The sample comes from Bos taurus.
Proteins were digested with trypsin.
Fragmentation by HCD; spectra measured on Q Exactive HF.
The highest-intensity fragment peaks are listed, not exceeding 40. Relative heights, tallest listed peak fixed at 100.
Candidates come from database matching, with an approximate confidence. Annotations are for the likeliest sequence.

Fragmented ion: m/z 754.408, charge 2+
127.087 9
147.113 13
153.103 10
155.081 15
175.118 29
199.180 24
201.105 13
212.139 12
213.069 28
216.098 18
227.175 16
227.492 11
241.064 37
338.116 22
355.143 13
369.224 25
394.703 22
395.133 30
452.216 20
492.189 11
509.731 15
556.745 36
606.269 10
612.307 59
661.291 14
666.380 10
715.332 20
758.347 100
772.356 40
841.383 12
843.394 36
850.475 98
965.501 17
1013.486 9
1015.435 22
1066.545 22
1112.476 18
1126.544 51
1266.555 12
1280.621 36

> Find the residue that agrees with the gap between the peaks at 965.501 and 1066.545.
The interval measures 101.044 and matches threonine (T), residue mass 101.048.

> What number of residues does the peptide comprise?
Residues: 14.

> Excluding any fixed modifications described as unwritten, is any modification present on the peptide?
The answer is no.

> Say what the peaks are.
y1 +R (175.118), y3 +PP (369.224), y6 +PVT (666.380), y8 +PS (850.475), y9 +D (965.501), y10 +T (1066.545), b2 +IL (227.175), a2 (199.180)

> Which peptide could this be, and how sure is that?
ILSQTDPSPVTPPR
P(correct): 0.99
Other contenders: none